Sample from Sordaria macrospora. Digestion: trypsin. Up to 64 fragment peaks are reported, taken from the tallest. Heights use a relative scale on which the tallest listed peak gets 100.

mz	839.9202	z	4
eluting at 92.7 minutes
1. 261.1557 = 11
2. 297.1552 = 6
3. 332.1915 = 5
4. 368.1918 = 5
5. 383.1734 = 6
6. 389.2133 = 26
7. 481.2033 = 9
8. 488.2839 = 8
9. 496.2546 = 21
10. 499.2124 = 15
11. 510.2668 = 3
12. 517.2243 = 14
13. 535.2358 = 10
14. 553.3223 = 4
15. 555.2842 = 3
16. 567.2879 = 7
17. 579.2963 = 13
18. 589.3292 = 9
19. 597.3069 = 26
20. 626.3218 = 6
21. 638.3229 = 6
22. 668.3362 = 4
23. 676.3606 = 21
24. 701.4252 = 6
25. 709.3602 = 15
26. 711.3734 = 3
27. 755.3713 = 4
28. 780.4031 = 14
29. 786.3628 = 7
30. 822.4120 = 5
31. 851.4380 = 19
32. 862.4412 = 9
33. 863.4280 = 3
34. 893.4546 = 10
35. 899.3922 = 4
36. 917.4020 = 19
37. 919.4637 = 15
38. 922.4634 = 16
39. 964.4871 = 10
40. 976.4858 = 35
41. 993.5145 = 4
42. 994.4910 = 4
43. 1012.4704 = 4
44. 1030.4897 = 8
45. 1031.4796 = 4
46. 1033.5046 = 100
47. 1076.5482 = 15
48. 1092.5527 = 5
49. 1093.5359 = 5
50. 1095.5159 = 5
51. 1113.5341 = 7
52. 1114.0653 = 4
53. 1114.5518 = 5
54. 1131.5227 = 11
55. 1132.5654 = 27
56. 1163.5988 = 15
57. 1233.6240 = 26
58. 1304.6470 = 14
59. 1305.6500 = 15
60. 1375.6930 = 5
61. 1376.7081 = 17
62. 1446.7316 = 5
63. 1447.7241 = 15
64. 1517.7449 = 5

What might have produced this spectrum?
  TSSTSAPPGMITPGAAAQAAAAAAATVGGGWSTVGAGGK (0.99)

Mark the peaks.
1033.50 = y12, 976.49 = y11, 1132.57 = y13, 597.31 = int(PPGMIT), 389.21 = y5, 1233.62 = y14, 496.25 = int(PPGMI), 676.36 = y8, 917.40 = b10, 1305.65 = y31-H2O 2+, 919.46 = y10, 517.22 = b6-H2O, 1304.65 = y15, 261.16 = y3, 535.24 = b6, 589.33 = y7, 862.44 = y9, 488.28 = y6, 1030.49 = b11, 786.36 = b9, 297.16 = int(PGAA), 383.17 = int(PPGM), 368.19 = int(PGAAA), 332.19 = y4, 1375.69 = y16, 1446.73 = y17, 1012.47 = b11-H2O, 899.39 = b10-H2O

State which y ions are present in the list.
y3, y4, y5, y6, y7, y8, y9, y10, y11, y12, y13, y14, y15, y16 and y17.

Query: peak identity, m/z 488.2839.
The ion y6 accounts for m/z 488.2839: the last 6 residues (VGAGGK), charge 1+.